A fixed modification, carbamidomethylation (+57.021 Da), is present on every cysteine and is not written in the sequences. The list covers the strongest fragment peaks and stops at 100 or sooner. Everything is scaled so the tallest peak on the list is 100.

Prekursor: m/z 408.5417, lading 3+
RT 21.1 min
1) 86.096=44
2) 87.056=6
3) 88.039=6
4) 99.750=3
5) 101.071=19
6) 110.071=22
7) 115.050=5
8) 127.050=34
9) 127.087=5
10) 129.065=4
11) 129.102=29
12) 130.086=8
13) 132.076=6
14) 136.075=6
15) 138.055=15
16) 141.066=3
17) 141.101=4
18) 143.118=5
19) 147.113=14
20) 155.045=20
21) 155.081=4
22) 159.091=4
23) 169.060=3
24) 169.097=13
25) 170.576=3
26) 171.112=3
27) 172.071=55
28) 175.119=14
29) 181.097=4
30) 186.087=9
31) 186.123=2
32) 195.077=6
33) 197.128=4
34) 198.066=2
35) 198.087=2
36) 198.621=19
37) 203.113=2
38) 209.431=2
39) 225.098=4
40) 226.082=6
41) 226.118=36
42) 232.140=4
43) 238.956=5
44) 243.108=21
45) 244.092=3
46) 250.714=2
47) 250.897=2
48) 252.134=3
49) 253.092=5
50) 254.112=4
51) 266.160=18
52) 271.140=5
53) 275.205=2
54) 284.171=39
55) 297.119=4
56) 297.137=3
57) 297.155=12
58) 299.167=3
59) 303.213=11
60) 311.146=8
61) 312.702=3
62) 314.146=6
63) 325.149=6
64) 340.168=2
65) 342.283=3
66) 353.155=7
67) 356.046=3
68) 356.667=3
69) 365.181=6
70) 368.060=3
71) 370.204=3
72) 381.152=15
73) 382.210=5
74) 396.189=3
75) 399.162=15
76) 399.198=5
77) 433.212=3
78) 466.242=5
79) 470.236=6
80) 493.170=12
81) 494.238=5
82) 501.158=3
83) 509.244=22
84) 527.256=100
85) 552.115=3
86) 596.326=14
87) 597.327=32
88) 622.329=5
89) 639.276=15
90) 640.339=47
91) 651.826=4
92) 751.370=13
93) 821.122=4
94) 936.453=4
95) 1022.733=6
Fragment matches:
| m/z | ion |
|---|---|
| 86.10 | Imm-L/I |
| 87.06 | Imm-N |
| 88.04 | Imm-D |
| 101.07 | Imm-Q |
| 110.07 | Imm-H |
| 129.07 | internal GA |
| 129.10 | y(1)-18 |
| 130.09 | y(1)-17 |
| 143.12 | internal VA-28 |
| 147.11 | y(1) |
| 155.05 | b(2)-17 |
| 171.11 | internal VA |
| 172.07 | b(2) |
| 186.09 | internal AN |
| 225.10 | internal DH-28 |
| 243.11 | internal NQ |
| 244.09 | internal GAD |
| 253.09 | internal DH |
| 254.11 | b(3)-17 |
| 266.16 | y(2)-18 |
| 271.14 | b(3) |
| 284.17 | y(2) |
| 314.15 | internal ANQ |
| 325.15 | b(4)-17 |
| 381.15 | internal GADH |
| 399.20 | y(3) |
| 433.21 | y(8)-17^2+ |
| 470.24 | y(4) |
| 509.24 | y(5)-18 |
| 527.26 | y(5) |
| 622.33 | y(6)-18 |
| 640.34 | y(6) |
| 751.37 | y(7)-17 |
| 936.45 | y(9)-17 |
Peptide: GNVANQIGADHK (confidence 99%)
Mods: none; Calculated mass: 1222.6054 Da; Precursor mass error: -1.8 ppm; Matched intensity: 57%; Backbone bonds with an ion: 8 of 11; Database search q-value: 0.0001; Source protein: cysteine desulfurase (G4LZ70); Precursor neutral mass: 1222.603 Da; Residues the ladder does not order: G1-N2, A4-Q6

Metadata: The sample was prepared from Schistosoma mansoni. The sample: material: esophageal fragment of adult worm; time: adult, 45 days after mouse infection. Peptides were produced with trypsin as the protease. Mass spectrometer used: Q Exactive HF.